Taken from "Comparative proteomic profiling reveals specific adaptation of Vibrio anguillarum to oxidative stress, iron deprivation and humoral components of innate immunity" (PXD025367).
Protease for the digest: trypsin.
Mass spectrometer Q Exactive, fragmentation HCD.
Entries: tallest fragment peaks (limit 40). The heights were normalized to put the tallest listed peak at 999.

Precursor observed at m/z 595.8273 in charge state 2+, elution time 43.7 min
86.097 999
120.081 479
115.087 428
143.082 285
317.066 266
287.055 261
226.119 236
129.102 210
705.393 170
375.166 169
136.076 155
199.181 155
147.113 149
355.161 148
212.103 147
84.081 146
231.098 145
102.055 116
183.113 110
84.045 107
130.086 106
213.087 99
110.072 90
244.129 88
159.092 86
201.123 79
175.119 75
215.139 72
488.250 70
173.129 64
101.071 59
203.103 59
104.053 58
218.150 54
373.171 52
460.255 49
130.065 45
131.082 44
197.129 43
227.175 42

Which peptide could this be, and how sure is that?
(carb)-VTELPNYLAK, probable

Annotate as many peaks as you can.
86.097: imm(L/I), 115.087: a1, 143.082: b1, 226.119: b2-18, 129.102: y1-18, 705.393: y6, 375.166: int(PNY), 136.076: imm(Y), 147.113: y1, 355.161: b3-18, 212.103: int(PN), 84.081: imm(K-17), 231.098: int(TE), 102.055: imm(E), 84.045: imm(E-18), 130.086: y1-17, 213.087: int(TE-18), 244.129: b2, 201.123: y2-17, 488.250: int(LPNY), 203.103: int(TE-28), 218.150: y2, 373.171: b3

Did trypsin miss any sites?
It has none.

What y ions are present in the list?
y1, y2 and y6.

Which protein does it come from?
Siderophore ABC transporter substrate-binding protein (DYL72_17805, A0A289GGL8), residues 69 to 78 (other genes whose proteins hold it: 4).

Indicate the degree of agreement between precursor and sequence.
With a calculated m/z of 595.8244, the error comes to +4.8 ppm.